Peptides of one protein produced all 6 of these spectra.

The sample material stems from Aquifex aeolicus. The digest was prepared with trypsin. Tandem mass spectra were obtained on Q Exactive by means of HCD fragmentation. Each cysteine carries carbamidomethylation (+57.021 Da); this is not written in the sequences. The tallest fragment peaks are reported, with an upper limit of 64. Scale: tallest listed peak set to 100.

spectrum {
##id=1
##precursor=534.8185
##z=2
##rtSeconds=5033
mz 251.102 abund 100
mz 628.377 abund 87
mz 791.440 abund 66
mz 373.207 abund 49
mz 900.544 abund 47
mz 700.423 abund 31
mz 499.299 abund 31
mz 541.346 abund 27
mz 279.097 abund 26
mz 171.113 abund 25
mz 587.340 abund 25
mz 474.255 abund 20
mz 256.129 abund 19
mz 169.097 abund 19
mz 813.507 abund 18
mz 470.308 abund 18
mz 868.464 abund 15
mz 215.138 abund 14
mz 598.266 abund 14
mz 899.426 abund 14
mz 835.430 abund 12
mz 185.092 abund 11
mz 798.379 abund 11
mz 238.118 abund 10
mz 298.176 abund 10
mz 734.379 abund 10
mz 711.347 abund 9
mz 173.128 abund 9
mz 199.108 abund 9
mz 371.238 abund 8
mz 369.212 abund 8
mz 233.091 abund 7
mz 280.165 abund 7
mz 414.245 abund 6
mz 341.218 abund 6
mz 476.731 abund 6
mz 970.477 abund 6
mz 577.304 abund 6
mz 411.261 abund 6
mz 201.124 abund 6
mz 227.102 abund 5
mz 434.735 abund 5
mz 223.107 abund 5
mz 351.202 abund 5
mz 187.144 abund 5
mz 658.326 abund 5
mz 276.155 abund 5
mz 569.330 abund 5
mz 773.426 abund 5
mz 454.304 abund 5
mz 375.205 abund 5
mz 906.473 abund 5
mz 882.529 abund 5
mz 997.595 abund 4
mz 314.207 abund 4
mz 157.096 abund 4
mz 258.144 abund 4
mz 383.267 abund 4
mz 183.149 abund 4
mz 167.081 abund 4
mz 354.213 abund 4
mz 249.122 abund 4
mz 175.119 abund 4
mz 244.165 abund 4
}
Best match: APSLILTPEK
Certainty: 0.99
Other possibilities: none in contention
What each peak is: 169.097: b2, 238.118: b3-H2O, 256.129: b3, 258.144: y2-H2O, 276.155: y2, 280.165: internal-PSL-H2O, 298.176: internal-PSL, 314.207: internal-SLI, 341.218: a4, 351.202: b4-H2O, 369.212: b4, 373.207: y3, 411.261: internal-PSLI, 474.255: y4, 499.299: y9 2+, 569.330: y5-H2O, 587.340: y5, 700.423: y6, 813.507: y7, 882.529: y8-H2O, 900.544: y8, 997.595: y9

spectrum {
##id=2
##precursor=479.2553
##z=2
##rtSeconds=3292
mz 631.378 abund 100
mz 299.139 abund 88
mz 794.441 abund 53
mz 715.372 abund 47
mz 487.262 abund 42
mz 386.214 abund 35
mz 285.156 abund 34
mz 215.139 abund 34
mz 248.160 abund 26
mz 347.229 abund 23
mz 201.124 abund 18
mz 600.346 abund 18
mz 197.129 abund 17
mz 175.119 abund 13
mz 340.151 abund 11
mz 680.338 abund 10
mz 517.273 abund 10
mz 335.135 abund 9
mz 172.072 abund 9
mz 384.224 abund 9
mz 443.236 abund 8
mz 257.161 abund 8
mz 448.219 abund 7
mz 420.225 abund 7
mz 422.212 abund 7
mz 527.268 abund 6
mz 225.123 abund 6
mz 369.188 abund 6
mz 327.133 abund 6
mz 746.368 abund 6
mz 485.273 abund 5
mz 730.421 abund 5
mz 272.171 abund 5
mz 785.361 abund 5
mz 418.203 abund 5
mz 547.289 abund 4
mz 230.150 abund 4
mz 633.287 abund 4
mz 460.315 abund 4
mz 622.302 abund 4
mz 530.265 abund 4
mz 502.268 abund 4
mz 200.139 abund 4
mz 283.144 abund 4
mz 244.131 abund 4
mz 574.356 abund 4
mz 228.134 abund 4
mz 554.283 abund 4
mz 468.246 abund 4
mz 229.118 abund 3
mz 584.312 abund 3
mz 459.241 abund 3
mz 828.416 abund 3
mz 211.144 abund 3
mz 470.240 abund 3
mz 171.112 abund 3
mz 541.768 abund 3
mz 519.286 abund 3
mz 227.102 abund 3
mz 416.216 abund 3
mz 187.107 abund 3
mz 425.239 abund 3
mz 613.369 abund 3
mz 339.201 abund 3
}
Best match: YYGNIVTK
Certainty: 0.99
Other possibilities: none in contention
What each peak is: 230.150: y2-H2O, 248.160: y2, 285.156: internal-GNI, 299.139: a2, 327.133: b2, 335.135: internal-YGN, 347.229: y3, 384.224: internal-GNIV, 448.219: internal-YGNI, 460.315: y4, 574.356: y5, 613.369: y6-H2O, 631.378: y6, 794.441: y7

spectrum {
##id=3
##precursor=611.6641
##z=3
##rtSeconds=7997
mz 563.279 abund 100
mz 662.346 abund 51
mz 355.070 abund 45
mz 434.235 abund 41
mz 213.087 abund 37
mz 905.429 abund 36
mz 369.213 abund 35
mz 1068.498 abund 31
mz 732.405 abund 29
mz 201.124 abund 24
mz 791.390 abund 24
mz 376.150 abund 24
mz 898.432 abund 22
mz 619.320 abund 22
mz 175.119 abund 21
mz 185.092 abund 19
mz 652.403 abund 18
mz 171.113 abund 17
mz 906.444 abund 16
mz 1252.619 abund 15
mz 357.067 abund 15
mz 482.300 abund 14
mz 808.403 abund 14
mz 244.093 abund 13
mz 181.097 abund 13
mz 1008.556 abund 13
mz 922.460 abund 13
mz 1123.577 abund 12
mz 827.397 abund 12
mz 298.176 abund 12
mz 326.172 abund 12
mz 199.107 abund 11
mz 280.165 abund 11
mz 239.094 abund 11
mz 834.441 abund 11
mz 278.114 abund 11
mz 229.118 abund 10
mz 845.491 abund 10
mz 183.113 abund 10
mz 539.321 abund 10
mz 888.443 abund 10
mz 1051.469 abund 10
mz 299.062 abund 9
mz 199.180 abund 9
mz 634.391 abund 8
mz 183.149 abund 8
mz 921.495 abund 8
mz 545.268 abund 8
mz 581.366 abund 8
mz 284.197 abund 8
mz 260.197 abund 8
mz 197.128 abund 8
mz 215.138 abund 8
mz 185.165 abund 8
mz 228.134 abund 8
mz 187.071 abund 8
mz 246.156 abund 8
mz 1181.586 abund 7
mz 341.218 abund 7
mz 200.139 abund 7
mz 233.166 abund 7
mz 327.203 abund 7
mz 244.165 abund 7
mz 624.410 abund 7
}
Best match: LGIPTVAIYNEVESTAR
Certainty: 0.99
Other possibilities: none in contention
What each peak is: 171.113: b2, 175.119: y1, 181.097: internal-PT-H2O, 183.113: internal-TV-H2O, 199.107: internal-PT, 201.124: internal-TV, 229.118: internal-EV, 244.093: internal-NE, 246.156: y2, 278.114: internal-YN, 280.165: internal-PTV-H2O, 284.197: b3, 298.176: internal-PTV, 369.213: internal-GIPT, 434.235: y4, 482.300: b5, 545.268: y5-H2O, 563.279: y5, 581.366: b6, 624.410: a7, 634.391: b7-H2O, 652.403: b7, 662.346: y6, 791.390: y7, 905.429: y8, 1051.469: y9-NH3, 1068.498: y9, 1181.586: y10, 1252.619: y11

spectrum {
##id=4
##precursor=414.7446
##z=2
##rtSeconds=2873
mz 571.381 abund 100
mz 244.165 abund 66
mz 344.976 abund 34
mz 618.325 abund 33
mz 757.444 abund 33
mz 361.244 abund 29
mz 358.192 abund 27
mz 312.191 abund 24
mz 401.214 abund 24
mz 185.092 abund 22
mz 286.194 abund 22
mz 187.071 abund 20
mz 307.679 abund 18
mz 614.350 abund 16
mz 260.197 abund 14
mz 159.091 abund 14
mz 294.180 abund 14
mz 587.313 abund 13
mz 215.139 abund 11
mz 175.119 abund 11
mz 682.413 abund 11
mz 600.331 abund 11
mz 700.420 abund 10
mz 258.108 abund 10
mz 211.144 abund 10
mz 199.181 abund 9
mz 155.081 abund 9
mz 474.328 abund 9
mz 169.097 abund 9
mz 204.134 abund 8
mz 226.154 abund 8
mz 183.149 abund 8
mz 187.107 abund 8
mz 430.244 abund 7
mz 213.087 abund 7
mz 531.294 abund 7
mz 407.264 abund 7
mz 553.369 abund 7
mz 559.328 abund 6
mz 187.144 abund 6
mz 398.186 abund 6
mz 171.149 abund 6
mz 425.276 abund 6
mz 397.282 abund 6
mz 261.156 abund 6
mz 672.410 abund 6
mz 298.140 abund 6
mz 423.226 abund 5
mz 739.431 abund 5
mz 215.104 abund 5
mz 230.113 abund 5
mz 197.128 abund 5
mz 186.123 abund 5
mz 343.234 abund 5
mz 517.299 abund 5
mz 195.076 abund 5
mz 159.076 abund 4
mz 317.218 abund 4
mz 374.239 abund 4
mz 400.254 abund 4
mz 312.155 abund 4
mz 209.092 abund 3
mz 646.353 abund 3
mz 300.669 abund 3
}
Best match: AGEPLTIK
Certainty: 0.99
Other possibilities: none in contention
What each peak is: 230.113: a3, 258.108: b3, 260.197: y2, 286.194: y5 2+, 294.180: internal-PLT-H2O, 312.191: internal-PLT, 343.234: y3-H2O, 361.244: y3, 425.276: internal-PLTI, 474.328: y4, 553.369: y5-H2O, 571.381: y5, 682.413: y6-H2O, 700.420: y6, 739.431: y7-H2O, 757.444: y7

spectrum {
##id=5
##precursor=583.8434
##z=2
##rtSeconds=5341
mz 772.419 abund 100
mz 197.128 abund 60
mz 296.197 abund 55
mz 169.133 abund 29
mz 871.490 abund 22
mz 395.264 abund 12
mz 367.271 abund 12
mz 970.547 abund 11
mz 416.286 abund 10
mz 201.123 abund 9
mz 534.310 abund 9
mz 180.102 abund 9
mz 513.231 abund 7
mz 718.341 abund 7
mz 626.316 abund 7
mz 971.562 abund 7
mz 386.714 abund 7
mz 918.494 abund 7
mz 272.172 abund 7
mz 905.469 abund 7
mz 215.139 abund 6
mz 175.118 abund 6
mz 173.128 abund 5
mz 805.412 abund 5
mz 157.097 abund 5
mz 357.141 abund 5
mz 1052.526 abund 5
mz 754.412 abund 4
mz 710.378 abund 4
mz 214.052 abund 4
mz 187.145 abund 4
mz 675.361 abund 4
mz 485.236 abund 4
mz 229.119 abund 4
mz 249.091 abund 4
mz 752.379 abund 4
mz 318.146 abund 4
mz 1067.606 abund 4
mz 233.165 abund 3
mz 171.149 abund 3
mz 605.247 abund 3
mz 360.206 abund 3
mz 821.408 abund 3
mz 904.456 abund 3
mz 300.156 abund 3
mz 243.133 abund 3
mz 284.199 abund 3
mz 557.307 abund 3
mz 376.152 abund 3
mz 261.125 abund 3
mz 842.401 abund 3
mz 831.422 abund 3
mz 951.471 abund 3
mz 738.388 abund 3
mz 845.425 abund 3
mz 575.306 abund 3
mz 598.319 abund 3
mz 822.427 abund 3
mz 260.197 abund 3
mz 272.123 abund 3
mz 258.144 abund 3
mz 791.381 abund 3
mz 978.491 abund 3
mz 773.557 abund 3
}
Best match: VPVVPGSDGVLK
Certainty: 0.99
Other possibilities: none in contention
What each peak is: 157.097: internal-GV, 169.133: a2, 197.128: b2, 260.197: y2, 272.123: internal-DGV, 296.197: b3, 357.141: internal-PGSD, 367.271: a4, 386.714: y8 2+, 395.264: b4, 416.286: y4, 513.231: internal-PGSDGV, 534.310: y11 2+, 675.361: y7, 754.412: y8-H2O, 772.419: y8, 871.490: y9, 970.547: y10, 1067.606: y11

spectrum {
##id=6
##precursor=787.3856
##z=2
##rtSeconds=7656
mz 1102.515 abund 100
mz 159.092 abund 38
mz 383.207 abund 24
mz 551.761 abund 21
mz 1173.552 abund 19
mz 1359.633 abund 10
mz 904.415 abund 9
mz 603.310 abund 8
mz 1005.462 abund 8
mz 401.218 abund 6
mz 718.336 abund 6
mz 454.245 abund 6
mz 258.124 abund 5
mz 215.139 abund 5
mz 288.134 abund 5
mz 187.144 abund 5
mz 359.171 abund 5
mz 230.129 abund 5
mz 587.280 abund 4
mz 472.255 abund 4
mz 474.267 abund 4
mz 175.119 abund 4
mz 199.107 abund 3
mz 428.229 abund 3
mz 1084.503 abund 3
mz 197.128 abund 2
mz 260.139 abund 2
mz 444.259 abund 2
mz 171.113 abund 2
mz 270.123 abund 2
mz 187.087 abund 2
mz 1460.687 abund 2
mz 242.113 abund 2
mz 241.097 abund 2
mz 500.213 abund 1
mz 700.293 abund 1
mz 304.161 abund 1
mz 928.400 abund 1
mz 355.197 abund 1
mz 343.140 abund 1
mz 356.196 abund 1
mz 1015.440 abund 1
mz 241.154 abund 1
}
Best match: ITWAPTWDEAVER
Certainty: 0.99
Other possibilities: none in contention
What each peak is: 159.092: Imm-W, 171.113: internal-AV, 175.119: y1, 187.144: a2, 197.128: b2-H2O, 199.107: internal-PT, 215.139: b2, 230.129: internal-WA-CO, 258.124: internal-WA, 260.139: internal-TW-CO, 270.123: internal-TW-H2O, 288.134: internal-TW, 304.161: y2, 359.171: internal-TWA, 383.207: b3-H2O, 401.218: b3, 444.259: a4, 454.245: b4-H2O, 472.255: b4, 474.267: y4, 500.213: internal-PTWD, 551.761: y9 2+, 587.280: y10 2+, 603.310: y5, 700.293: internal-PTWDEA, 718.336: y6, 904.415: y7, 1005.462: y8, 1084.503: y9-H2O, 1102.515: y9, 1173.552: y10, 1359.633: y11, 1460.687: y12

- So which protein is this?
  Pyruvate carboxylase n-terminal domain (pycB, O67483).

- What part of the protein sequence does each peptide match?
  LGIPTVAIYNEVESTAR (24-40), VPVVPGSDGVLK (127-138), APSLILTPEK (241-250), YYGNIVTK (253-260), AGEPLTIK (316-323), ITWAPTWDEAVER (389-401).

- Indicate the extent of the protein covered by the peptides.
  68 of 472 residues (14%).